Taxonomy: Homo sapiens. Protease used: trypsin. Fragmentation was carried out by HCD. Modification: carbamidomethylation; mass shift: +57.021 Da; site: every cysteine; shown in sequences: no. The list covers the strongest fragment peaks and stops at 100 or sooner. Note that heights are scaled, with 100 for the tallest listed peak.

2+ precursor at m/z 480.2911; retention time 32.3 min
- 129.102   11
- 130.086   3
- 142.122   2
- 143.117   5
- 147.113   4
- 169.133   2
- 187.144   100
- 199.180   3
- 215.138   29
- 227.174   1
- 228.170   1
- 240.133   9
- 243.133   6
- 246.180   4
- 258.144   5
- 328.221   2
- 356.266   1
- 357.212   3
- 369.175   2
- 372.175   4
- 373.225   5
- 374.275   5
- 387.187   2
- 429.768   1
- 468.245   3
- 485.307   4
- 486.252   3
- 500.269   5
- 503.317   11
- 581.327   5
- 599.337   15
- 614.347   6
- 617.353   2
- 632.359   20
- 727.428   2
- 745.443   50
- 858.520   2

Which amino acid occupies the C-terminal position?
K, lysine.

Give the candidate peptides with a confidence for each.
TLLEEKVK
Estimated confidence: 99%

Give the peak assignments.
[(147.113, "y1"), (246.180, "y2"), (374.275, "y3"), (503.317, "y4"), (632.359, "y5"), (745.443, "y6"), (373.225, "y6^2"), (858.520, "y7"), (429.768, "y7^2"), (215.138, "b2"), (328.221, "b3"), (129.102, "y1-18"), (130.086, "y1-17"), (228.170, "y2-18"), (356.266, "y3-18"), (485.307, "y4-18"), (614.347, "y5-18"), (727.428, "y6-18"), (187.144, "a2"), (199.180, "LL-28 internal"), (227.174, "LL internal"), (240.133, "EK-18 internal"), (243.133, "LE internal"), (258.144, "EK internal"), (357.212, "EKV internal"), (369.175, "EEK-18 internal"), (372.175, "LEE internal"), (387.187, "EEK internal"), (486.252, "EEKV internal"), (500.269, "LEEK internal")]

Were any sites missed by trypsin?
1: after K6.